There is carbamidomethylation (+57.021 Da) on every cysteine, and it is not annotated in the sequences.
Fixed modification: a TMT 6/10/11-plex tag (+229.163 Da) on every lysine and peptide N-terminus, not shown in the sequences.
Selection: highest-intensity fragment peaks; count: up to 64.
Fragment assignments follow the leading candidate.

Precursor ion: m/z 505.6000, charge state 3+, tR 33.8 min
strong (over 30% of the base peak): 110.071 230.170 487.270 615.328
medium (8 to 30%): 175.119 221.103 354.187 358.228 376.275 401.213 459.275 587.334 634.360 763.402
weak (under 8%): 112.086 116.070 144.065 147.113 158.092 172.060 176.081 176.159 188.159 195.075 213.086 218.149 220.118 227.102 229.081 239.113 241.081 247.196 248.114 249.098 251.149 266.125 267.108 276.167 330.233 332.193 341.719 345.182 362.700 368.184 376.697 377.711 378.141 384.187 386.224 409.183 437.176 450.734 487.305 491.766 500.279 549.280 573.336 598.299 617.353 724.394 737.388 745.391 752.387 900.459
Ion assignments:
ion	m/z
y1 +K	376.275
y3 +EE	634.360
y4 +E	763.402
y5 +H	900.459
y5^2+	450.734
b1 +Q	358.228
b2 +E	487.270
b3 +Q	615.328
b4 +H	752.387
b4^2+	376.697
y2-H2O	487.305
y4-H2O	745.391
b3-NH3	598.299
b4-NH3^2+	368.184
a1	330.233
a2	459.275
a3	587.334
a4	724.394
int HE-CO	239.113
int HE-H2O	249.098
int QH	266.125
int HE	267.108
imm H	110.071
whole tag	230.170
Best hit: QEQHEEEK (99%)
Modified residues: only the fixed ones; Chemical formula: C58[13C]8H105N15[15N]2O23; Error: +0.2 ppm; Matched intensity: 74%; Cleavages seen: 6 of 7; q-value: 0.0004; Protein match: Protein PRRC2C (PRRC2C, Q9Y520); Residues: 88-95; Residues the ladder does not order: none

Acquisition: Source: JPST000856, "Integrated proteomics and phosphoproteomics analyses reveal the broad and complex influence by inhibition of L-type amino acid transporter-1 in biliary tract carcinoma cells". The sample analysed here came from Homo sapiens. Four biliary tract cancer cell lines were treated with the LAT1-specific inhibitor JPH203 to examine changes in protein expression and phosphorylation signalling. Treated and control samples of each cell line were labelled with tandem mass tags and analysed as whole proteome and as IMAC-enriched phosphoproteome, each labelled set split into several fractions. The digestion used trypsin. Tandem mass spectra were obtained on Q Exactive.